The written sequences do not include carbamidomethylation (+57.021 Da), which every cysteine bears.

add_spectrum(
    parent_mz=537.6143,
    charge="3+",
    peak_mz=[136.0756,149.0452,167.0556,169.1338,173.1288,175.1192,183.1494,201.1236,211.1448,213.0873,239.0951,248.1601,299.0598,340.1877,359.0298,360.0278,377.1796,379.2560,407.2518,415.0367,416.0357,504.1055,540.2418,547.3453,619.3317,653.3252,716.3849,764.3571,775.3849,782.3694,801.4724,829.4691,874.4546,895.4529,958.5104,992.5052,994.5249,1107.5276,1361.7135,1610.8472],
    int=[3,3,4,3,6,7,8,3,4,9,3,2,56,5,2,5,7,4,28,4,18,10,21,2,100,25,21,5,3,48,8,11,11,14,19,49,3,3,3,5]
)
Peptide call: RLHPDPLELYSDR, confident, 99%
Modifications: none | Molecular formula: C71H111N21O22 | Calculated mass: 1609.8213 Da | Explained intensity: 73% | Bond coverage: 9 of 12 | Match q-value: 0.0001 | Order not shown by the fragments: R1-H3, S11-D12
Fragment annotation: 619.3317 (b(5)) | 992.5052 (y(8)) | 782.3694 (y(6)) | 407.2518 (b(3)) | 653.3252 (y(5)) | 540.2418 (y(4)) | 716.3849 (b(6)) | 958.5104 (b(8)) | 895.4529 (y(7)) | 829.4691 (b(7)) | 213.0873 (int. PD) | 183.1494 (int. PL-CO) | 801.4724 (a(7)) | 175.1192 (y(1)) | 377.1796 (y(3)) | 340.1877 (int. PLE) | 764.3571 (y(6)-H2O) | 211.1448 (int. PL) | 379.2560 (a(3)) | 1107.5276 (y(9)) | 136.0756 (imm(Y))

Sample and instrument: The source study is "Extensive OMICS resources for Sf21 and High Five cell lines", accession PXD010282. The study's record names Spodoptera frugiperda and Trichoplusia ni. The sample: strain: High Five; material: cells; extract: tryptic peptides, high pH reversed-phase prefractionated; method: MaxQuant Andromeda peak list, HCD FTMS. The proteins were cleaved with trypsin. Multiply charged fragments may be listed at their singly charged m/z, since the data were charge-deconvoluted.